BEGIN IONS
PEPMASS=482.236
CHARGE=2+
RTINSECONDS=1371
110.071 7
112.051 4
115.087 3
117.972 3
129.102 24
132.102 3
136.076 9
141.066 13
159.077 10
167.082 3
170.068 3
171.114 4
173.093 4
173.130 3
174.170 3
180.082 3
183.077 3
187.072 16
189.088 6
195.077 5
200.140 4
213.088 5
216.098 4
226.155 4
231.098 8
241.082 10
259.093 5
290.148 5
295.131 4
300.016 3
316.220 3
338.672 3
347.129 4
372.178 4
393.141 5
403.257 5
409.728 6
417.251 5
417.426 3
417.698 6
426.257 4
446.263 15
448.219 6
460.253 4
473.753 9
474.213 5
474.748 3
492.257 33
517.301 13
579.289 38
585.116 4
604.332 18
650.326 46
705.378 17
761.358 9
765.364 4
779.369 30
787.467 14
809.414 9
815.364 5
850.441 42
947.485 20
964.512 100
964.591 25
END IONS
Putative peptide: EETSAKEGL (0.90)
Bond coverage: 5 of 8
Neutral mass: 962.457 Da
Ions assigned: 132.102 is y1; 446.263 is y4; 517.301 is y5; 604.332 is y6; 705.378 is y7; 259.093 is b2; 171.114 is y2-H2O; 241.082 is b2-H2O; 231.098 is a2

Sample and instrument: The sample material stems from Homo sapiens. Conditions of this sample: material: primary tumor tissue (colon); clinical group: colorectal signet ring cell carcinoma; extract: HLA class I peptides (W6/32 immunoprecipitation). Take into account that no protease digestion was applied to these peptides. Measurements were performed with Orbitrap Ascend as the instrument.